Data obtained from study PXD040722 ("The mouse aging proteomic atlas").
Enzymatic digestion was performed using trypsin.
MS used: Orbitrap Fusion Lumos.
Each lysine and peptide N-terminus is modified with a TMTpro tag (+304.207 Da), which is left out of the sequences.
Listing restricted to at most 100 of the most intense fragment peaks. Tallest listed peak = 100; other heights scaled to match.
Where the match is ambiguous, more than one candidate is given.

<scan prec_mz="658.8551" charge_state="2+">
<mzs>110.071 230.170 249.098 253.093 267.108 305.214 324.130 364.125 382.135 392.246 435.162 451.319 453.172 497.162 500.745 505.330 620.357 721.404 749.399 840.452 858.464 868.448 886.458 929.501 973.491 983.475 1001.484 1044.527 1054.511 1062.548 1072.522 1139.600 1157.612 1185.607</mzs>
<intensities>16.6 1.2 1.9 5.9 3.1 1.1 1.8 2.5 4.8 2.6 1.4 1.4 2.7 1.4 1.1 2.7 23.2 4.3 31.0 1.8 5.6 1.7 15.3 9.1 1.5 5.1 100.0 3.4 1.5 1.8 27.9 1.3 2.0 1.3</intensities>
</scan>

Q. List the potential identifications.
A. SIDEHDAII
How sure: 99%

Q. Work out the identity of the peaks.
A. 110.071 [Imm-H], 249.098 [int(EH-H2O)], 253.093 [int(HD)], 267.108 [int(EH)], 305.214 [tag ion], 324.130 [int(HDA)], 364.125 [int(DEH-H2O)], 382.135 [int(DEH)], 392.246 [b1], 453.172 [int(EHDA)], 497.162 [int(DEHD)], 505.330 [b2], 620.357 [b3], 721.404 [a4], 749.399 [b4], 858.464 [a5], 868.448 [b5-H2O], 886.458 [b5], 973.491 [a6], 983.475 [b6-H2O], 1001.484 [b6], 1044.527 [a7], 1054.511 [b7-H2O], 1072.522 [b7], 1157.612 [a8], 1185.607 [b8]

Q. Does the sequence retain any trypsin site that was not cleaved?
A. None.